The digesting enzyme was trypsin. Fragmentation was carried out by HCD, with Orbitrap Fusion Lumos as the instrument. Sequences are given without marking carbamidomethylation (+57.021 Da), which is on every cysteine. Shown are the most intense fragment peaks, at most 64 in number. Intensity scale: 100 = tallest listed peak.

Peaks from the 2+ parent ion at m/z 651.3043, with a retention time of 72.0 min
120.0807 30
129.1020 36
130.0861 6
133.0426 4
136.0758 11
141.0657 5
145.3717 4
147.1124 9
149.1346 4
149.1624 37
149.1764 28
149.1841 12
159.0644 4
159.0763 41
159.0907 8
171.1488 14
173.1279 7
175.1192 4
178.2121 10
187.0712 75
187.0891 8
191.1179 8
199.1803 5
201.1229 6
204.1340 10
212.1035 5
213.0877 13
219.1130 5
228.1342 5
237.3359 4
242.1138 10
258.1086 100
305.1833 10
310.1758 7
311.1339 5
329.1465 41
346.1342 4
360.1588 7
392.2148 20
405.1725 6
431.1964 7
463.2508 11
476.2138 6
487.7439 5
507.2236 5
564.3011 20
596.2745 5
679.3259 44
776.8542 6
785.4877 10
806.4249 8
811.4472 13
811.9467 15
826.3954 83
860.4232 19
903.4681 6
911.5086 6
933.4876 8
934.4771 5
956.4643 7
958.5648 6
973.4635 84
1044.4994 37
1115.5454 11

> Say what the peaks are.
258.1086 b3, 973.4635 y9, 826.3954 y8, 187.0712 b2, 679.3259 y7, 159.0763 a2, 329.1465 b4, 1044.4994 y10, 129.1020 y1-H2O, 120.0807 immonium F, 564.3011 y6, 392.2148 y4, 1115.5454 y11, 463.2508 y5, 204.1340 y2, 305.1833 y3, 147.1124 y1, 191.1179 int AF-CO, 476.2138 b5, 130.0861 y1-NH3, 311.1339 b4-H2O, 219.1130 int AF

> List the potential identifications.
- DAAAFFDTASTGK, 0.99

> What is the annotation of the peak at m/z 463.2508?
At m/z 463.2508: y5, corresponding to the last 5 residues (ASTGK), charge 1+.

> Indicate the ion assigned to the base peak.
It is b3 at m/z 258.1086: the first 3 residues (DAA), charge 1+.